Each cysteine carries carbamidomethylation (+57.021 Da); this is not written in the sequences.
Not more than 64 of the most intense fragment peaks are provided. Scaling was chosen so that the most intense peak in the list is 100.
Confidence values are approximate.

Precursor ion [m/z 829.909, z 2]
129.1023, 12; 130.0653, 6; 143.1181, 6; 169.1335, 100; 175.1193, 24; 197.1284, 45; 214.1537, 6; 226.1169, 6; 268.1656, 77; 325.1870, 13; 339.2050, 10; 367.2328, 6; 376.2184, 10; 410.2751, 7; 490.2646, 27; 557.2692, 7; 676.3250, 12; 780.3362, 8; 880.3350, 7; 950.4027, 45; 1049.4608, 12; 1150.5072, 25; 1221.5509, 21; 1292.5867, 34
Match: GLPVAATVNCADNTGAK 0.99
Molecular formula: C68H115N21O25S; Backbone bonds with an ion: 9 of 16; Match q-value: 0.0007; Peptide ends: one end was not made by the enzyme; Stretches of unproven order: G1-P3, N9-C10, A11-D12, T14-K17
Matched peaks:
129.1023, 12 (y1-H2O); 130.0653, 6 (n/a); 143.1181, 6 (a2); 169.1335, 100 (internal PV-CO); 175.1193, 24 (n/a); 197.1284, 45 (internal PV); 214.1537, 6 (n/a); 226.1169, 6 (n/a); 268.1656, 77 (b3); 325.1870, 13 (n/a); 339.2050, 10 (internal PVAA); 367.2328, 6 (b4); 376.2184, 10 (y4); 410.2751, 7 (n/a); 490.2646, 27 (y5); 557.2692, 7 (n/a); 676.3250, 12 (y7); 780.3362, 8 (n/a); 880.3350, 7 (n/a); 950.4027, 45 (y9); 1049.4608, 12 (y10); 1150.5072, 25 (y11); 1221.5509, 21 (y12); 1292.5867, 34 (y13)

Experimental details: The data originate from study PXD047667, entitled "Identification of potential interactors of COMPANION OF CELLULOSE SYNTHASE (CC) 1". The sample was sourced from Arabidopsis thaliana. Sample conditions: material: seedlings; time: 10 days growth; medium: liquid half-strength Murashige and Skoog with 1% sucrose; extract: microsomal fraction, anti-GFP immunoprecipitation. Protease for the digest: trypsin. Instrument = Q Exactive HF; fragmentation = HCD.